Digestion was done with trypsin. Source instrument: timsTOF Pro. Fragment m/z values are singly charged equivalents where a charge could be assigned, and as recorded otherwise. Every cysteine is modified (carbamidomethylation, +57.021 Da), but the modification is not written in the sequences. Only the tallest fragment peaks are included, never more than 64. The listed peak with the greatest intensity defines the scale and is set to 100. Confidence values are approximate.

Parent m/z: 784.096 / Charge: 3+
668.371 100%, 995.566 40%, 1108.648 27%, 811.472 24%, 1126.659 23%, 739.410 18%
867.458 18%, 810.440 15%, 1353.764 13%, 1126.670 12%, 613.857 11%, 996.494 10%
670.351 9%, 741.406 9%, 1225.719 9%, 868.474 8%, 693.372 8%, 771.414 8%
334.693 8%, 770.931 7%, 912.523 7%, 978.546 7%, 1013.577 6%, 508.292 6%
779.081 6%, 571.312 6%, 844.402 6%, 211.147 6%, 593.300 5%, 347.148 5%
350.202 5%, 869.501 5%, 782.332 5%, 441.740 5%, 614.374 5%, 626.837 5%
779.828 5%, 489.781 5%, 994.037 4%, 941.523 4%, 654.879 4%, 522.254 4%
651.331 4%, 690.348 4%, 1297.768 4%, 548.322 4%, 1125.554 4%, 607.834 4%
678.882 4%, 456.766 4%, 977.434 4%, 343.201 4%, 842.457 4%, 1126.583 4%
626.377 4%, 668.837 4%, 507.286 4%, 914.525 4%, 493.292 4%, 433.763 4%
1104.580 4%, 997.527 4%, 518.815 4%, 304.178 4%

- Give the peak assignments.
  b2 (304.178), y7++ (334.693), b8++ (456.766), b9++ (507.286), y6 (571.312), y7-NH3 (651.331), y7 (668.371), y8 (739.410), b14++ (770.931), y9 (810.440), b7 (811.472), y10 (867.458), b8 (912.523), b9-H2O (995.566), y11 (996.494), b9 (1013.577), b10-H2O (1108.648), y12 (1125.554), b10 (1126.659), b11 (1225.719)

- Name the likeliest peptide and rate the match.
  FRPSLPLTTIVEEGAAPGPQAAK, secure, 99%

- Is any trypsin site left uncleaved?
  The peptide contains none.

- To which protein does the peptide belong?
  Cilia- and flagella-associated protein 184 (Cfap184, Q9CR92), residues 168 to 190; it is shared, with other genes numbering 1.